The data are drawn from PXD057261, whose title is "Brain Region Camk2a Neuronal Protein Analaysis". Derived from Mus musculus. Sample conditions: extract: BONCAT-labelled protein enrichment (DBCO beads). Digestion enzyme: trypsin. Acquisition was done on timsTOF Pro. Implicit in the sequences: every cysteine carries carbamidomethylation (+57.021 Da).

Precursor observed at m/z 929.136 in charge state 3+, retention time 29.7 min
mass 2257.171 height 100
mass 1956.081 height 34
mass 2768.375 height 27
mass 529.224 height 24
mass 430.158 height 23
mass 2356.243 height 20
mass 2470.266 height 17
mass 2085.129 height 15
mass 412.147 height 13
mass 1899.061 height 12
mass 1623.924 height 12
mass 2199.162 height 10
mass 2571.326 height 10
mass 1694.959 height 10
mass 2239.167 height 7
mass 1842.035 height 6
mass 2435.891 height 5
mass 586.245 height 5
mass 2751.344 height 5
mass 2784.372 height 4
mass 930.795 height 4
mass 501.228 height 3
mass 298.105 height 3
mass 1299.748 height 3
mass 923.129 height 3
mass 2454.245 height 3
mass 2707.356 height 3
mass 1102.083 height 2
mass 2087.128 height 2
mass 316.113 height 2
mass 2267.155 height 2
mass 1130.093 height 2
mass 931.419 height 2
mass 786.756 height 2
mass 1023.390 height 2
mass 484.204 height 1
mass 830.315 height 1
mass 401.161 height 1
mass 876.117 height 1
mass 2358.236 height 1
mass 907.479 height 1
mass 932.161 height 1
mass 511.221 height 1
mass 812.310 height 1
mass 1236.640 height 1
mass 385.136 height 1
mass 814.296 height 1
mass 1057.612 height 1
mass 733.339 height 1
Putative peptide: (fo)-DATNVGDEGGFAPNILENKEALELLK
Confidence: fairly confident, 90%
Other candidates: none
Monoisotopic mass: 2784.3818 Da | Matched intensity: 79% | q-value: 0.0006 | Protein match: Alpha-enolase (Eno1, P17182) | Location: 203-228 | Protein's organism: Mus musculus | Precursor neutral mass: 2784.386 Da | Residues whose order the peaks leave open: D1-A2, P13-I15, L16-E17, N18-K26
Interpreted peaks:
298.105: b3-H2O
316.113: b3
412.147: b4-H2O
430.158: b4
501.228: a5
511.221: b5-H2O
529.224: b5
586.245: b6
812.310: b8-H2O
830.315: b8
923.129: precursor-H2O^3
1057.612: y9
1299.748: y11
1623.924: y14
1694.959: y15
1842.035: y16
1899.061: y17
1956.081: y18
2085.129: y19
2239.167: y21-H2O
2257.171: y21
2356.243: y22
2470.266: y23
2571.326: y24